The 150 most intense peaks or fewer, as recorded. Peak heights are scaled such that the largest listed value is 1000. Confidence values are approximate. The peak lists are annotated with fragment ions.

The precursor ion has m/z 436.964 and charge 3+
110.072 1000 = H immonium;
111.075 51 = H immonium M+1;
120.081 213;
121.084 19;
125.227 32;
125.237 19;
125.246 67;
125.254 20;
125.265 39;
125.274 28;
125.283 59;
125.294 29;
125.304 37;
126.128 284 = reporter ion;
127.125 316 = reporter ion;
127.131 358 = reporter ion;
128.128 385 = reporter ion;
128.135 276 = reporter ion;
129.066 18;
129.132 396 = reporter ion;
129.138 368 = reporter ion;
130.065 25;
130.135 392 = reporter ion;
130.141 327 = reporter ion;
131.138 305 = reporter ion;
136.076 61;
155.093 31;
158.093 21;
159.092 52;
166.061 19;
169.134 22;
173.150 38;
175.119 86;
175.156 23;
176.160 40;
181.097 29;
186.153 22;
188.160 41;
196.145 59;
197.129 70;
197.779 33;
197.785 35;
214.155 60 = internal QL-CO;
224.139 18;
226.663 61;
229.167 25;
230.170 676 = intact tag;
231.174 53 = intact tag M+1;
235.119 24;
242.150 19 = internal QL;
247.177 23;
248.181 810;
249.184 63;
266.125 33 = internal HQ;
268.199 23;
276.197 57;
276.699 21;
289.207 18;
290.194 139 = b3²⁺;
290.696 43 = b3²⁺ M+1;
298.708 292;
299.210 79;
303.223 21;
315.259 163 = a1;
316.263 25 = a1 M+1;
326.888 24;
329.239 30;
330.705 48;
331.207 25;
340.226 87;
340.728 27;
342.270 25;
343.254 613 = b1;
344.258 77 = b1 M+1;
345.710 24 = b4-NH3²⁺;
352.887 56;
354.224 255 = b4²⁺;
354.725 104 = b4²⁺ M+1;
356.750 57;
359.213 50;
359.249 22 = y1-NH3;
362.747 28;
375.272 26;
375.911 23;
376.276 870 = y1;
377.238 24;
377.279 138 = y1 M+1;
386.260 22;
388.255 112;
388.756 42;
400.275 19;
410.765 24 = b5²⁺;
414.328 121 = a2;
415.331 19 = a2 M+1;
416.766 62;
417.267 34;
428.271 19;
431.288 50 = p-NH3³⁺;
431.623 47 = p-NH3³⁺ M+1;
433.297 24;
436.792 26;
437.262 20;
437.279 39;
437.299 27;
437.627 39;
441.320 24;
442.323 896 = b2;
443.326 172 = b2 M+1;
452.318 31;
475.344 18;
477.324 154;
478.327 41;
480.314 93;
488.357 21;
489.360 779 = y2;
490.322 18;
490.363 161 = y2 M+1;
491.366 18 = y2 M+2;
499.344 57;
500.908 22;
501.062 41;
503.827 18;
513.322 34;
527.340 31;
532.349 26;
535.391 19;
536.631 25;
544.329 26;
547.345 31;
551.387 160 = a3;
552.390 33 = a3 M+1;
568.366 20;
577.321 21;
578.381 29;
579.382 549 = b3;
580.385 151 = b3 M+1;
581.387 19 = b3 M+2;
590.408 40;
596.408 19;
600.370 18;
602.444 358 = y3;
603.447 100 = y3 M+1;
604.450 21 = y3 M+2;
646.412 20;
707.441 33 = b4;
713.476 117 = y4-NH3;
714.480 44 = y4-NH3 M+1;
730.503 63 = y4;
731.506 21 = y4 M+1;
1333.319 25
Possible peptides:
  (+229.16)-LVHQLLK(+229.16) - 99%
Modified residues: a TMT 6/10/11-plex tag on the N-terminus and a TMT 6/10/11-plex tag on K7
Matched intensity: 71%
Bond coverage: 6 of 6
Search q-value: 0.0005
Taxon: Gadus morhua
Observed mass: 1307.870 Da

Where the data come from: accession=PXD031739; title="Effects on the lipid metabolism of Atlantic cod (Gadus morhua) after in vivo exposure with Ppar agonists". The material is from Gadus morhua. Sample conditions: material: liver. The sample was digested using trypsin. The mass spectrometer used was Q Exactive, with HCD as the fragmentation method.